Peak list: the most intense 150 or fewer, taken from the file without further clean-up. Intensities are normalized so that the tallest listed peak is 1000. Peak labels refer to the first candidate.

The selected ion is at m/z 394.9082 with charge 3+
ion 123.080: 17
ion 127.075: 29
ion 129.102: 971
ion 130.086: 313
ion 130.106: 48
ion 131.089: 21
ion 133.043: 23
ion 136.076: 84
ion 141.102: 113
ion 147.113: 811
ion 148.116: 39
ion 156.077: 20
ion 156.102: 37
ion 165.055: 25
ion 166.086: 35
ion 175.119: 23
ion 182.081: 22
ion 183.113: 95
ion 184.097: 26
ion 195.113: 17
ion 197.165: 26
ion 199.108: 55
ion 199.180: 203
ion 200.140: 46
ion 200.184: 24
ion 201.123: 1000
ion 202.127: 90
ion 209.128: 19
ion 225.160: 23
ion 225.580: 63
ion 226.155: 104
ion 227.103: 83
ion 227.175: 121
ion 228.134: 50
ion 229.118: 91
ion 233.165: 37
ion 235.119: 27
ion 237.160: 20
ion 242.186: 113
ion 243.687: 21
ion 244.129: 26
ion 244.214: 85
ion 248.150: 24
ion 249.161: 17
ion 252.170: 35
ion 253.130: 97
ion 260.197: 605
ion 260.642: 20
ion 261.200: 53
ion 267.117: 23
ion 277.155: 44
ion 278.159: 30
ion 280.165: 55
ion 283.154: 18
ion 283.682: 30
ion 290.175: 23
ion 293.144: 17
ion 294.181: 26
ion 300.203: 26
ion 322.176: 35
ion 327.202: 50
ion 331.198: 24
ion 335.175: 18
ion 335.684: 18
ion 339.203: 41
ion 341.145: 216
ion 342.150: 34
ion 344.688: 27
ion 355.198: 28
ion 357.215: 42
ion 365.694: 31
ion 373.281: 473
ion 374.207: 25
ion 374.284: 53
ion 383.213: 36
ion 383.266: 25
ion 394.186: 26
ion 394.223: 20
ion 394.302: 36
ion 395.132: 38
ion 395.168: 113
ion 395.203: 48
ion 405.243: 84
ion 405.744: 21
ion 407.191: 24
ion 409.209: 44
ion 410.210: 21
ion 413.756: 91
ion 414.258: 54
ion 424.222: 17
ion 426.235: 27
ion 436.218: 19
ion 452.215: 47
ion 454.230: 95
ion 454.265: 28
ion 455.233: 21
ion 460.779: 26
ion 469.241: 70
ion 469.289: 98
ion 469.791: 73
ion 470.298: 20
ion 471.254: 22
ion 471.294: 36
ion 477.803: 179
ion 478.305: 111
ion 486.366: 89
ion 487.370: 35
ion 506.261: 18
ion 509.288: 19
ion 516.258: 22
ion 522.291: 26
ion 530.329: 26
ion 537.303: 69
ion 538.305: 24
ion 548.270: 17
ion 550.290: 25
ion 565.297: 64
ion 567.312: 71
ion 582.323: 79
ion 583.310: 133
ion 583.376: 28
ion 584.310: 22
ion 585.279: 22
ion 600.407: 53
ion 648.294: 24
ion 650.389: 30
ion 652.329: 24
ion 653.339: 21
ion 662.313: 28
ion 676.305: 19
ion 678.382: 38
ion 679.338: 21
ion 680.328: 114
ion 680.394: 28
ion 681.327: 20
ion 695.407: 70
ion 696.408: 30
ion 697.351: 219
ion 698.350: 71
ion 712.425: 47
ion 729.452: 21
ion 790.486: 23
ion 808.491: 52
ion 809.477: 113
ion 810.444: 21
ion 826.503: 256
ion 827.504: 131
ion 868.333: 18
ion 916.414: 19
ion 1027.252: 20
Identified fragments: 201.123 a2, 129.102 y1-H2O, 147.113 y1, 260.197 y2, 373.281 y3, 130.086 y1-NH3, 826.503 y7, 697.351 b6, 341.145 int(PEN), 199.180 int(IL-CO), 477.803 y8++, 583.310 b5, 827.504 y7 M+1, 227.175 int(IL), 680.328 b6-NH3, 242.186 y2-H2O, 809.477 y7-NH3, 478.305 y8++ M+1, 226.155 int(KP), 469.289 y8-NH3++, 454.230 int(PENI), 413.756 y7++, 229.118 b2, 202.127 a2 M+1, 486.366 y4, 405.243 y7-NH3++, 227.103 int(PE), 469.791 y8-NH3++ M+1, 567.312 int(PENIL), 698.350 b6 M+1, 469.241 int(KPEN), 565.297 b5-H2O, 199.108 int(PE-CO), 414.258 y7++ M+1, 600.407 y5, 374.284 y3 M+1, 261.200 y2 M+1, 808.491 y7-H2O, 228.134 int(NI), 130.106 y1-H2O M+1, 712.425 y6-NH3, 200.140 int(NI-CO), 357.215 b3, 339.203 b3-H2O, 148.116 y1 M+1, 487.370 y4 M+1, 342.150 int(PEN) M+1, 454.265 b4, 680.394 int(PENILL), 583.376 y5-NH3, 355.198 int(KPE), 200.184 int(IL-CO) M+1, 584.310 b5 M+1, 729.452 y6, 810.444 b7, 131.089 y1-NH3 M+1, 405.744 y7-NH3++ M+1, 679.338 b6-H2O, 243.687 y4++, 455.233 int(PENI) M+1, 681.327 b6-NH3 M+1, 283.154 b5-H2O++
What it could be:
  DLKPENILLK, 0.99
Modifications: none
Error: +0.7 ppm
Matched intensity: 74%

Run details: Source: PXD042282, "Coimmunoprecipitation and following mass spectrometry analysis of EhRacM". The biological material was derived from Entamoeba histolytica HM-1:IMSS. Experimental condition: strain: HM-1:IMSS; material: trophozoites; genotype: empty vector (pEhEx-HA mock); treatment: DSP crosslinking; medium: BIS medium; extract: anti-HA co-immunoprecipitation eluate. The digestion used trypsin. Acquired on Orbitrap Fusion Lumos.